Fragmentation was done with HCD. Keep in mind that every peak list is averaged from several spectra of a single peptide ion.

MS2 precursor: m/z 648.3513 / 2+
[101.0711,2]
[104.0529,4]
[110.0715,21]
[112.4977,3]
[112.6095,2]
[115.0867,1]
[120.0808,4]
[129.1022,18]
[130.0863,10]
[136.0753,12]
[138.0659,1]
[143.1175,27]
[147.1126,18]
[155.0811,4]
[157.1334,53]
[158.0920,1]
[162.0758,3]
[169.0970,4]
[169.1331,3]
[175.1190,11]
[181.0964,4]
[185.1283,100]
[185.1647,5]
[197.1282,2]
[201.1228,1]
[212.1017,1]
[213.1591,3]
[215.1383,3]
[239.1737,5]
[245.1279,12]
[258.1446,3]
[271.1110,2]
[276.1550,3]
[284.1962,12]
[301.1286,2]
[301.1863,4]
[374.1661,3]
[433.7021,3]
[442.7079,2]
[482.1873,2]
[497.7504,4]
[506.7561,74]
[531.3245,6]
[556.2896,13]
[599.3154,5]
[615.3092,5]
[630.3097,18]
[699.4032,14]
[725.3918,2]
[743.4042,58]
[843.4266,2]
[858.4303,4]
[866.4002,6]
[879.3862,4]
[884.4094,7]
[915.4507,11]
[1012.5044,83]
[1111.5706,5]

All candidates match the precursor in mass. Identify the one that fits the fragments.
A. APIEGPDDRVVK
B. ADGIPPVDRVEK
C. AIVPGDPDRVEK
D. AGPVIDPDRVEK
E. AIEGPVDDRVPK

C, AIVPGDPDRVEK. Matched b and y ions per candidate: 2 for A, 3 for B, 12 for C, 5 for D and 4 for E.

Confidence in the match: 0.99
Explained peaks:
y(1)+ +K: 147.1126
y(2)+ +E: 276.1550
y(4)+ +RV: 531.3245
y(6)+ +PD: 743.4042
y(7)+ +D: 858.4303
y(8)+ +G: 915.4507
y(9)+ +P: 1012.5044
y(9)++: 506.7561
y(10)+ +V: 1111.5706
y(10)++: 556.2896
b(2)+ +AI: 185.1283
b(3)+ +V: 284.1962
y(1)-H2O+: 129.1022
y(1)-NH3+: 130.0863
y(2)-H2O+: 258.1446
y(6)-H2O+: 725.3918
y(9)-H2O++: 497.7504
a(2)+: 157.1334
internal PG: 155.0811
internal VP-CO: 169.1331
internal IV-CO: 185.1647
internal VP: 197.1282
internal IV: 213.1591
internal PGDPD: 482.1873